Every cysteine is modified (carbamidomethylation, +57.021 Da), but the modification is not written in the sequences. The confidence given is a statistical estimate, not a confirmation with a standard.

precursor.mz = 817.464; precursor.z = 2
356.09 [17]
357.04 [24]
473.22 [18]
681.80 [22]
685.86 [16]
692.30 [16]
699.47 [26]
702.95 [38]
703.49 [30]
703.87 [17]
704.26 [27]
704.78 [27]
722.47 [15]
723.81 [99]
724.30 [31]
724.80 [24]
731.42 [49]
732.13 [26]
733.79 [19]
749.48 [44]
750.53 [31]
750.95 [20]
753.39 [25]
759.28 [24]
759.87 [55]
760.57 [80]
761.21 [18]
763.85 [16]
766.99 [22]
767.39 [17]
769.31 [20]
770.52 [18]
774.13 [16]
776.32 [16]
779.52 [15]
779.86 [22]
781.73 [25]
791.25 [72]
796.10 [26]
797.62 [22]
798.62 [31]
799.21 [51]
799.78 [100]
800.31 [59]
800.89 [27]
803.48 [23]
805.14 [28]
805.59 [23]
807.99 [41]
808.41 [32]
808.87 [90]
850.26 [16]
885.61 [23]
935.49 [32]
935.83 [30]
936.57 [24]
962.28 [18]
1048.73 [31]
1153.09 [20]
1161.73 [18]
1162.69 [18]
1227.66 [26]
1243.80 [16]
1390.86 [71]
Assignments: 749.48 y6; 935.49 y8; 1048.73 y9; 1161.73 y10; 702.95 y12^2; 731.42 y13^2; 766.99 y14^2; 473.22 b5; 699.47 b7; 885.61 b9; 1227.66 b12; 1390.86 b13; 808.87 prec-H2O^2
Match: TAGKDLIADKLTYPK
P(correct): 0.99
PTMs: none
Chemical formula: C74H124N18O23
Calculated monoisotopic mass: 1632.9087 Da
Precursor neutral mass: 1632.913 Da

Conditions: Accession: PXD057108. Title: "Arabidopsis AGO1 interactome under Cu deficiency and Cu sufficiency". Derived from Arabidopsis thaliana. Enzyme: trypsin. Peptides were fragmented with CID and the spectra were recorded on Orbitrap Fusion. Expect fragment mass errors of up to 0.5 m/z.